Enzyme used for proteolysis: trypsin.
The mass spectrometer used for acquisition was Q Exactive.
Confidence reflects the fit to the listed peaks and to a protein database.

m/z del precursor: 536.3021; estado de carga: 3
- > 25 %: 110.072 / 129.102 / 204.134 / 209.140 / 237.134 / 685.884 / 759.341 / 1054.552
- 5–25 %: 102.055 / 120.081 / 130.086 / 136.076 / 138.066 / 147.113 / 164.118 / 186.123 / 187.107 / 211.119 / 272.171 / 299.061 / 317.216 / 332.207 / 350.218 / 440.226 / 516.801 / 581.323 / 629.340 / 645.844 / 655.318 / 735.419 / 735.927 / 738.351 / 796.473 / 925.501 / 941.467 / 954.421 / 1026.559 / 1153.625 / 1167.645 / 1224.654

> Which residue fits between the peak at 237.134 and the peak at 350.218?
Subtraction gives 113.084, which matches the residue mass of leucine or isoleucine (L/I) (113.084).

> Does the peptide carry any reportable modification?
No, there is none to report.

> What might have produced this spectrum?
1) HVLLAIRNDEELGK, 0.99

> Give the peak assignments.
110.07 → H immonium
209.14 → a2
237.13 → b2
204.13 → y2
129.10 → y1-H2O
685.88 → y12²⁺
147.11 → y1
130.09 → y1-NH3
645.84 → b11²⁺
735.93 → y13²⁺ isotope
317.22 → y3
332.21 → b3-H2O
735.42 → y13²⁺
186.12 → y2-H2O
350.22 → b3
581.32 → b10²⁺
516.80 → b9²⁺
629.34 → y11²⁺
187.11 → y2-NH3
102.06 → E immonium